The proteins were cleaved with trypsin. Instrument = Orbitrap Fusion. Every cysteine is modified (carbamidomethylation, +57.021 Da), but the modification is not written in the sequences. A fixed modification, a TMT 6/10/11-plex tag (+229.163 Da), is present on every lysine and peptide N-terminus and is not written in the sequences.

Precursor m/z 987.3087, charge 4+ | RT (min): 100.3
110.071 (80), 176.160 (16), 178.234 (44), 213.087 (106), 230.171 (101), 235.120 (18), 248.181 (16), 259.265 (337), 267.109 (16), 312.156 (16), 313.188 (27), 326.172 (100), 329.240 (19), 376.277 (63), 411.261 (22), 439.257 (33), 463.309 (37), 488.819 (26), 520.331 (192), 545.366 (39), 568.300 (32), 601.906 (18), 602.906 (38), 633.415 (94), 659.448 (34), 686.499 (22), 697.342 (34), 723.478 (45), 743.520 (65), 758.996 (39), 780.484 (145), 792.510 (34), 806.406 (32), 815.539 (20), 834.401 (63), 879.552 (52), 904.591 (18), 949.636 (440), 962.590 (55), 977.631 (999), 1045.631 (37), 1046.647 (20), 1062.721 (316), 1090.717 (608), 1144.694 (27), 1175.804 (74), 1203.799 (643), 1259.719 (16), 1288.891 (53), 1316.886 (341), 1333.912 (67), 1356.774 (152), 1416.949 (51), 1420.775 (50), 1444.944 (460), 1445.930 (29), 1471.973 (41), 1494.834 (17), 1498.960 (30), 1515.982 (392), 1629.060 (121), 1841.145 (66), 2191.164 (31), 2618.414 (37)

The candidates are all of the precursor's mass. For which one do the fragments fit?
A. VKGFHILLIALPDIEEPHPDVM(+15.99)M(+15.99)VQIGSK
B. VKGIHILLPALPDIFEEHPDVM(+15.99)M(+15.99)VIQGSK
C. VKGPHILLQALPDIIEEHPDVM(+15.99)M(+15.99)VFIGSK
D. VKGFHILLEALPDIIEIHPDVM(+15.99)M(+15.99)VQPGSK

C, namely VKGPHILLQALPDIIEEHPDVM(+15.99)M(+15.99)VFIGSK.

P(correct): 0.99
Fragment matches: 110.071 is Imm-H, 213.087 is internal PD, 230.171 is tag ion, 235.120 is internal PH, 267.109 is internal EH, 312.156 is internal PDV, 313.188 is internal LQA, 326.172 is internal LPD, 329.240 is b(1), 376.277 is y(1), 439.257 is internal LPDI, 463.309 is y(2), 520.331 is y(3), 568.300 is internal PDIIE, 633.415 is y(4), 686.499 is b(2), 697.342 is internal PDIIEE, 743.520 is b(3), 780.484 is y(5), 879.552 is y(6), 949.636 is a(5), 962.590 is y(7)-CH4SO, 977.631 is b(5), 1062.721 is a(6), 1090.717 is b(6), 1175.804 is a(7), 1203.799 is b(7), 1288.891 is a(8), 1316.886 is b(8), 1416.949 is a(9), 1420.775 is y(11)-CH4SO, 1444.944 is b(9), 1498.960 is b(10)-NH3, 1515.982 is b(10), 1629.060 is b(11), 1841.145 is b(13)